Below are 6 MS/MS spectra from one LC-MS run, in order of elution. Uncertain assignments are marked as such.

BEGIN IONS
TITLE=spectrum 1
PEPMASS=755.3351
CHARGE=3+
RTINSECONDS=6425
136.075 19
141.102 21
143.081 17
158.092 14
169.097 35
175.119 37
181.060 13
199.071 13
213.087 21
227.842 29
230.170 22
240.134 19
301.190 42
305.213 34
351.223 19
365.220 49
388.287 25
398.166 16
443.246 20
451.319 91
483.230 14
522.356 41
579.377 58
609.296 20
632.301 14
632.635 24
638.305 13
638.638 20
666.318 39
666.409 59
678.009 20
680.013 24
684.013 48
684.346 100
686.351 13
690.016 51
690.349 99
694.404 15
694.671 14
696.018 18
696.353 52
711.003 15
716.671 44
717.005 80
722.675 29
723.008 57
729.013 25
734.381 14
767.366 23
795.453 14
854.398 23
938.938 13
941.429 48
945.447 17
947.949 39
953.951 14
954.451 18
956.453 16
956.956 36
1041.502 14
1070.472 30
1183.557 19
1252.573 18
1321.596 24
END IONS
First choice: [TMTpro]-RAS[Phospho]QSS[Phospho]LESSTGPSYSR
Estimated probability: 0.85
Other possibilities: [TMTpro]-RAS[Phospho]QS[Phospho]SLESSTGPSYSR, probability 0.10
Localization is not certain.
Fragment assignments under the best match: 723.008 (p-H3PO4+++ iso1), 365.220 (b4-H3PO4++), 941.429 (y9+), 301.190 (b3-H3PO4++), 666.318 (y6+), 175.119 (y1+), 305.213 (intact tag), 1070.472 (y10+), 722.675 (p-H3PO4+++), 854.398 (y8+), 767.366 (y7+), 609.296 (y5+), 136.075 (imm(Y)), 1183.557 (y11+), 1252.573 (y12-H3PO4+), 158.092 (y1-NH3+)

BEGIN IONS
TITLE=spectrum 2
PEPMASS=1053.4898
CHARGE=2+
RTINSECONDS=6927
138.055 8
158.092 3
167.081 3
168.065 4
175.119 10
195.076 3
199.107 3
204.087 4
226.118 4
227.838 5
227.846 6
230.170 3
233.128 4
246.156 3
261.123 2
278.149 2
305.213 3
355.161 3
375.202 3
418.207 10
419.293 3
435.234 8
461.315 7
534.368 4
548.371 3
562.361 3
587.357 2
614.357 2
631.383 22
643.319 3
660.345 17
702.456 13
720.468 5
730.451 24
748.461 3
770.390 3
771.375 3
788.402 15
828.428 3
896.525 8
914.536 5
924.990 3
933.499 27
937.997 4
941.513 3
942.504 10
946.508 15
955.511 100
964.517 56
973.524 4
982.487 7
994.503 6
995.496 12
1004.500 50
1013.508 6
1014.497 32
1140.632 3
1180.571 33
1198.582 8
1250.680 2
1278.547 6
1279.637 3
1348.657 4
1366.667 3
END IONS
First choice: [TMTpro]-RTS[Phospho]VPS[Phospho]PEQPQPYR
Estimated probability: 0.80
Other possibilities: [TMTpro]-RT[Phospho]SVPS[Phospho]PEQPQPYR, probability 0.15
Localization is not certain.
Fragment assignments under the best match: 1004.500 (p-H3PO4++), 1180.571 (y10-H3PO4+), 1014.497 (y8+), 730.451 (b4-H3PO4+), 631.383 (b3-H3PO4+), 660.345 (y5+), 788.402 (y6+), 175.119 (y1+), 418.207 (y3-NH3+), 435.234 (y3+), 461.315 (b1+), 994.503 (b6-H3PO4+), 1278.547 (y10+), 534.368 (a2+), 1348.657 (b9-H3PO4+), 233.128 (internal PY-CO), 226.118 (internal QP), 1279.637 (y11-H3PO4+), 305.213 (intact tag), 643.319 (y5-NH3+), 771.375 (y6-NH3+), 562.361 (b2+), 355.161 (internal PEQ), 828.428 (b4+), 158.092 (y1-NH3+), 261.123 (internal PY)

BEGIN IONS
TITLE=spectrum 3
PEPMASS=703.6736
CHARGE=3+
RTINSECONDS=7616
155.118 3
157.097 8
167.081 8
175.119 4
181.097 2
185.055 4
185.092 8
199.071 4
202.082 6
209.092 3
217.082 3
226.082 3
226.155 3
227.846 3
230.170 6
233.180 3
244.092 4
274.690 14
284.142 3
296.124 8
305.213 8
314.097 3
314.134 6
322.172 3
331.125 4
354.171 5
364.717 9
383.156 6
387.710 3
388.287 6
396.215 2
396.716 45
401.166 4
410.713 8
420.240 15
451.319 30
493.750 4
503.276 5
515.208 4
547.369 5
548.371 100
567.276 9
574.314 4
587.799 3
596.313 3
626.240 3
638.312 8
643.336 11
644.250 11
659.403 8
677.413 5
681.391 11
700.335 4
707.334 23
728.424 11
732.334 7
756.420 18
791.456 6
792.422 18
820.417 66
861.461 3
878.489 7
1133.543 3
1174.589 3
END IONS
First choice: [TMTpro]-DM[Oxidation]AS[Phospho]LPSESNEPK[TMTpro]
Estimated probability: 0.99
Fragment assignments: 548.371 (y2+), 820.417 (b5-H3PO4+), 451.319 (y1+), 707.334 (b4-H3PO4+), 420.240 (b1+), 274.690 (y2++), 644.250 (internal PSESNE), 567.276 (b2+), 659.403 (y3-H2O+), 167.081 (internal PS-H2O), 296.124 (internal PSE-H2O), 185.092 (internal PS), 305.213 (intact tag), 157.097 (internal PS-CO), 638.312 (b3+), 878.489 (y5+), 202.082 (internal SN), 314.134 (internal PSE), 791.456 (y4+), 677.413 (y3+), 503.276 (b2-CH4SO+), 574.314 (b3-CH4SO+), 331.125 (internal ESN), 401.166 (internal PSES), 244.092 (internal NE), 199.071 (internal SE-H2O), 515.208 (internal PSESN), 1133.543 (b8-H3PO4+), 596.313 (y8++), 587.799 (y8-NH3++), 217.082 (internal SE), 226.082 (internal NE-H2O), 1174.589 (y8-NH3+), 861.461 (y5-NH3+)

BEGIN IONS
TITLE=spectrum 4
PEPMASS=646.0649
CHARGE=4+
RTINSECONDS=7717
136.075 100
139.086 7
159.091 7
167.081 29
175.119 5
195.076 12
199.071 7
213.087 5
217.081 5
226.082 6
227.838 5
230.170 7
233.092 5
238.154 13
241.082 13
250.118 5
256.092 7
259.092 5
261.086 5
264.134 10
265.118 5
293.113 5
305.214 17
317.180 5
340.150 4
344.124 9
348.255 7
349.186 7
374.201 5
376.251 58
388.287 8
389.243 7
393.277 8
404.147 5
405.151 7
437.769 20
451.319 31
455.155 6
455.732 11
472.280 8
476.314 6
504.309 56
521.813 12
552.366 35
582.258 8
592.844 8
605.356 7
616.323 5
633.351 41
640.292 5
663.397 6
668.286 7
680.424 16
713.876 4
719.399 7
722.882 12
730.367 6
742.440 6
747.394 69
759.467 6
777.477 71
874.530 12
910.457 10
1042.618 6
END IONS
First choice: [TMTpro]-AQENYEGSEEVS[Phospho]PPQTK[TMTpro]
Estimated probability: 0.98
Fragment assignments: 136.075 (imm(Y)), 777.477 (y4+), 747.394 (b4+), 376.251 (b1+), 504.309 (b2+), 633.351 (b3+), 552.366 (y2+), 451.319 (y1+), 437.769 (y5++), 305.214 (intact tag), 680.424 (y3+), 241.082 (internal EE-H2O), 722.882 (y11-H3PO4++), 874.530 (y5+), 521.813 (y7-H3PO4++), 910.457 (b5+), 472.280 (y6-H3PO4++), 348.255 (a1+), 199.071 (internal SE-H2O), 605.356 (a3+), 719.399 (a4+), 389.243 (y4++), 730.367 (b4-NH3+), 759.467 (y4-H2O+), 663.397 (y3-NH3+), 476.314 (a2+), 1042.618 (y7-H3PO4+), 293.113 (internal YE), 259.092 (internal EE), 616.323 (b3-NH3+), 217.081 (internal SE), 265.118 (internal YE-CO)

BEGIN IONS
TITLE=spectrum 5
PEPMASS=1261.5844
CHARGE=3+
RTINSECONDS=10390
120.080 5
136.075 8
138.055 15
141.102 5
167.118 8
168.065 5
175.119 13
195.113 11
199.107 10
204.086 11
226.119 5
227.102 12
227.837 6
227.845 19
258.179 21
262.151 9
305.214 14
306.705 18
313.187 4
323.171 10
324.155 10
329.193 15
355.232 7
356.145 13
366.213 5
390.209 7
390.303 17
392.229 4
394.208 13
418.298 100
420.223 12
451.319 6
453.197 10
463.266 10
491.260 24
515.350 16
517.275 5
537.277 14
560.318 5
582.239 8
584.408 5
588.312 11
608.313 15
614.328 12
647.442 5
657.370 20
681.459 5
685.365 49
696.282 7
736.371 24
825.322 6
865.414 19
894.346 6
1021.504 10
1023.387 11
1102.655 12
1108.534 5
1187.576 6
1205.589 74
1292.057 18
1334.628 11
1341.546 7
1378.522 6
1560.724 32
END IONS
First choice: [TMTpro]-LPPPPPQAPPEEENES[Phospho]EPEEPSGVEGAAFQSR
Estimated probability: 0.90
Fragment assignments: 418.298 (b1+), 1205.589 (y12+), 1560.724 (y15+), 491.260 (internal PPPQA), 736.371 (y7+), 865.414 (y8+), 1292.057 (y24-H3PO4++), 390.303 (a1+), 515.350 (b2+), 608.313 (y5+), 305.214 (intact tag), 537.277 (y4+), 175.119 (y1+), 394.208 (internal PPQA), 356.145 (internal PEE), 1102.655 (b8+), 420.223 (internal PPPQ), 614.328 (internal PPPPPQ), 227.102 (internal PE), 195.113 (internal PP), 588.312 (internal PPPPQA), 1334.628 (y13+), 199.107 (internal PE-CO), 453.197 (internal PPEE), 324.155 (internal PPE), 323.171 (internal PPQ), 1021.504 (y10+), 262.151 (y2+), 582.239 (internal PPEEE), 167.118 (internal PP-CO), 696.282 (internal PPEEEN), 390.209 (y3+), 1187.576 (y12-H2O+), 226.119 (internal PQ), 120.080 (imm(F)), 517.275 (internal PPPPQ), 1108.534 (y11+), 584.408 (a3+)

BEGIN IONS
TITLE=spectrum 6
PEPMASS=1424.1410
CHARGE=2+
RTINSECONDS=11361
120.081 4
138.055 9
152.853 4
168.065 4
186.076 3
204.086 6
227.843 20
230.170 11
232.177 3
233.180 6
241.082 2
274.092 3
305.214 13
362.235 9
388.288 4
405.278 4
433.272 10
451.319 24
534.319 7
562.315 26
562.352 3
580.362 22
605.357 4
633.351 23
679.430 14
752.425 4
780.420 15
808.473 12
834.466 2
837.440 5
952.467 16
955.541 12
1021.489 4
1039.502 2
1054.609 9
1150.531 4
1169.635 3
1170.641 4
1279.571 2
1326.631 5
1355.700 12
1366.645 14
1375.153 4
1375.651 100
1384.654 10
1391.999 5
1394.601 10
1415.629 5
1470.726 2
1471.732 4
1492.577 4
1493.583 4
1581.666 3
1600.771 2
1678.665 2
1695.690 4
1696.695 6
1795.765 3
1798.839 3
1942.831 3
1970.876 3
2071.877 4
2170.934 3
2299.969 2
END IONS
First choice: [TMTpro]-GAEAFGDS[Phospho]EEDGEDVFEVEK[TMTpro]
Estimated probability: 0.99
Fragment assignments: 562.315 (b3+), 451.319 (y1+), 633.351 (b4+), 580.362 (y2+), 952.467 (b7+), 780.420 (b5+), 679.430 (y3+), 305.214 (intact tag), 955.541 (y5+), 808.473 (y4+), 1355.700 (y9+), 433.272 (b2+), 1394.601 (b11-H3PO4+), 1054.609 (y6+), 362.235 (b1+), 534.319 (a3+), 1696.695 (b14-H3PO4+ iso1), 837.440 (b6+), 1415.629 (p-NH3++), 1695.690 (b14-H3PO4+), 1021.489 (b8-H3PO4+), 1493.583 (b11+ iso1), 1170.641 (y7+ iso1), 1471.732 (y10+ iso1), 752.425 (a5+), 605.357 (a4+), 120.081 (imm(F)), 405.278 (a2+), 1492.577 (b11+), 1375.153 (p-H3PO4++), 1150.531 (b9-H3PO4+), 1169.635 (y7+), 562.352 (y2-H2O+), 1470.726 (y10+), 1279.571 (b10-H3PO4+)

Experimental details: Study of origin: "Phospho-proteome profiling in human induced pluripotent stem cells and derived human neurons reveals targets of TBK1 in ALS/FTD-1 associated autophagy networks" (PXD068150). Sample source (organism): Homo sapiens. Sample details: method: TMTpro 18-plex, Orbitrap HCD MS2. The digesting enzyme was trypsin. Fragmentation was done with HCD.